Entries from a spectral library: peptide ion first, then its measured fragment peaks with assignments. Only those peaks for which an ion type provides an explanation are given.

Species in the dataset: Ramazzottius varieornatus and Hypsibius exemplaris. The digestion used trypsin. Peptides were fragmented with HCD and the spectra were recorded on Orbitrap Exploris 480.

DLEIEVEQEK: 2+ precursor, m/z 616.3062
129.10 , 42 <y1-H2O>
147.11 , 61 <y1>
201.12 , 999 <a2>
215.14 , 94 <int. LE-CO>
229.12 , 470 <b2>
243.13 , 72 <int. LE>
258.14 , 43 <y2-H2O>
340.15 , 35 <b3-H2O>
358.16 , 311 <b3>
387.19 , 72 <y3-NH3>
404.22 , 72 <y3>
471.25 , 35 <b4>
515.25 , 68 <y4-H2O>
533.26 , 166 <y4>
632.32 , 241 <y5>
743.36 , 96 <y6-H2O>
761.37 , 453 <y6>
874.45 , 335 <y7>
985.48 , 81 <y8-H2O>
1003.50 , 277 <y8>
Match probability: 99%

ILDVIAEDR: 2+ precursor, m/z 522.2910
175.12 , 264 <y1>
199.18 , 449 <a2>
227.17 , 220 <b2>
342.20 , 186 <b3>
490.22 , 187 <y4>
603.32 , 338 <y5>
702.37 , 182 <y6>
817.40 , 999 <y7>
930.49 , 287 <y8>
Match probability: 99%

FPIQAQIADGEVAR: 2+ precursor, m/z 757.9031
175.12 , 156 <y1>
183.15 , 200 <int. PI-CO>
200.10 , 101 <int. QA>
211.14 , 120 <int. PI>
217.13 , 298 <a2>
242.15 , 62 <int. IQ>
245.13 , 502 <b2>
339.20 , 281 <int. PIQ>
345.22 , 53 <y3>
358.22 , 117 <b3>
410.24 , 107 <int. PIQA>
486.27 , 188 <b4>
531.29 , 389 <y5>
557.31 , 76 <b5>
570.29 , 56 <y11-H2O++>
646.31 , 202 <y6>
684.37 , 270 <y13++>
717.35 , 500 <y7>
749.39 , 80 <prec-NH3++>
830.44 , 420 <y8>
941.48 , 90 <y9-NH3>
958.49 , 407 <y9>
1029.54 , 999 <y10>
1140.57 , 187 <y11-NH3>
1157.60 , 820 <y11>
1270.67 , 497 <y12>
1367.71 , 56 <y13>
Match probability: 99%